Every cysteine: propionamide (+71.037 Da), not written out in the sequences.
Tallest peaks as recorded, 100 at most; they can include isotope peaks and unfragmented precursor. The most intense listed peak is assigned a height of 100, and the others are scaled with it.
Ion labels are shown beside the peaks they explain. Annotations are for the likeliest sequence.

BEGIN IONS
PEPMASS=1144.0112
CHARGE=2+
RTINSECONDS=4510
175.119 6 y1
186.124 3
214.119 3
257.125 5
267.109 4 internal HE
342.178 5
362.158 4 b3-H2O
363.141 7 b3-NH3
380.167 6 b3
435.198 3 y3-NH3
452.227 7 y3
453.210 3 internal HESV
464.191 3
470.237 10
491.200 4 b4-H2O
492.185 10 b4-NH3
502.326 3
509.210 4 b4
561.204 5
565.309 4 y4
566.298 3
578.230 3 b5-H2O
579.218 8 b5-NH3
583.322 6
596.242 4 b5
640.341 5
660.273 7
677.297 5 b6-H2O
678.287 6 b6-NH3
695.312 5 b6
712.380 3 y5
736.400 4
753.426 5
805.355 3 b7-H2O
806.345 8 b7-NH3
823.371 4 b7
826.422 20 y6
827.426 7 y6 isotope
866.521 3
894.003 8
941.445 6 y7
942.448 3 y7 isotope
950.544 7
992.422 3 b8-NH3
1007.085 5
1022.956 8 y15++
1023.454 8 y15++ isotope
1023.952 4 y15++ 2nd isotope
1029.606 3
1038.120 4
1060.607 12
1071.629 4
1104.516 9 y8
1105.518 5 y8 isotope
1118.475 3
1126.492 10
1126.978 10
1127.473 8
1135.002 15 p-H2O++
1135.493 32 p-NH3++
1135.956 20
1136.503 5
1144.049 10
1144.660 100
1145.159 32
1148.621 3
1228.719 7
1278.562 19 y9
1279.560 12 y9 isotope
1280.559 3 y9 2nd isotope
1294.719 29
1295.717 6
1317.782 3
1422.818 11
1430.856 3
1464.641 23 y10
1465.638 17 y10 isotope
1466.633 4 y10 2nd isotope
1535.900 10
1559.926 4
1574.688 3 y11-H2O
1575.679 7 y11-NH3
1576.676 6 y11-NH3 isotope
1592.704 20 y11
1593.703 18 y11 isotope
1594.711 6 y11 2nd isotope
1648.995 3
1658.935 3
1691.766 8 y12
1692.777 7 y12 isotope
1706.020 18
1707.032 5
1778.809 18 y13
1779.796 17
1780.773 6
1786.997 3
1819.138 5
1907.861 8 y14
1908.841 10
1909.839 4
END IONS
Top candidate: QNHESVQWCYDNFINYR 99%
Modifications: only the fixed ones
Calculated mass: 2285.9913 Da
Error: +7.3 ppm
Explained intensity: 47%
Cleavages seen: 14 of 16
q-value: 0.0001
Protein match: ATP-dependent RNA helicase DHX15 (DHX15, O43143)
Species: Homo sapiens
Order not fixed by the main ion series: Q1-N2, N15-Y16

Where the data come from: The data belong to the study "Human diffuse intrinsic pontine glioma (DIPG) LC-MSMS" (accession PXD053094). Sample origin: Homo sapiens. Recorded for this sample: material: anti-Flag immunoprecipitate from whole-cell lysate; extract: Flag affinity pull-down, SDS-PAGE gel bands. The protease used was trypsin. Spectra from Q Exactive HF, fragmentation method HCD.